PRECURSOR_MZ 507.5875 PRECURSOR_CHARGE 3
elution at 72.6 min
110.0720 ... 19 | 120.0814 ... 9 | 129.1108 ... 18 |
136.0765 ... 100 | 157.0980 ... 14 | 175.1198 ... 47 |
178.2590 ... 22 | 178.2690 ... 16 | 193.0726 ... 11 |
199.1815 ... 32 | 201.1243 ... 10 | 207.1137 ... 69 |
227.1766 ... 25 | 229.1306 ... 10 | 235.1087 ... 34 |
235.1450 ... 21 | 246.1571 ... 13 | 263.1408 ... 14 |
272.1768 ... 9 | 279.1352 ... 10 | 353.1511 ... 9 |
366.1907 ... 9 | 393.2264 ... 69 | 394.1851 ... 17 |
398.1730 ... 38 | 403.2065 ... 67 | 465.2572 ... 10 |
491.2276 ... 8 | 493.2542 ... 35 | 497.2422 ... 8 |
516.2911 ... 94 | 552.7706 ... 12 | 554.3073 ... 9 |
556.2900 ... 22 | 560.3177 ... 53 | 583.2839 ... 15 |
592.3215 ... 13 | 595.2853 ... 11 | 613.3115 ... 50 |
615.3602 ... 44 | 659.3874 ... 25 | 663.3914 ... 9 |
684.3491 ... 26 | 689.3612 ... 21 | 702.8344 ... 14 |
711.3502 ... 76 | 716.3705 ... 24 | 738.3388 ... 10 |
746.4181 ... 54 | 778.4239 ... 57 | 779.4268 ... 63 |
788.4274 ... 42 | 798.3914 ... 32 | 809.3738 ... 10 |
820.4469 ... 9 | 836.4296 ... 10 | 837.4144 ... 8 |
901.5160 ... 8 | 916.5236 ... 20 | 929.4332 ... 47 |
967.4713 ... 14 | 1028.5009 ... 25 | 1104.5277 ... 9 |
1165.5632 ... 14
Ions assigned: 110.0720 = Imm-H; 120.0814 = Imm-F; 136.0765 = Imm-Y; 157.0980 = b2+; 175.1198 = y1+; 229.1306 = y2-NH3+; 246.1571 = y2+; 393.2264 = y3+; 394.1851 = internal GAQH; 465.2572 = a5+; 493.2542 = b5+; 556.2900 = y4+; 583.2839 = y10++; 592.3215 = b6+; 613.3115 = y5+; 684.3491 = y6+; 702.8344 = y13-NH3++; 711.3502 = y13++; 798.3914 = y7+; 837.4144 = b8+; 929.4332 = y8+; 1028.5009 = y9+; 1165.5632 = y10+
Peptide call: VGAQHVMNAGYFAR
Posterior probability: 99%
Runners-up: none
Mods: none | Explained intensity: 40% | Cleavages seen: 12 of 13 | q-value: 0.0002 | Observed mass: 1519.741 Da | Order not shown by the fragments: A3-Q4

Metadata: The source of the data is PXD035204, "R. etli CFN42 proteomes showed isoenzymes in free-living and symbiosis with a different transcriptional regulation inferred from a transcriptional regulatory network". Sample origin: Rhizobium etli CFN 42. Digestion: trypsin. Instrument: LTQ, HCD.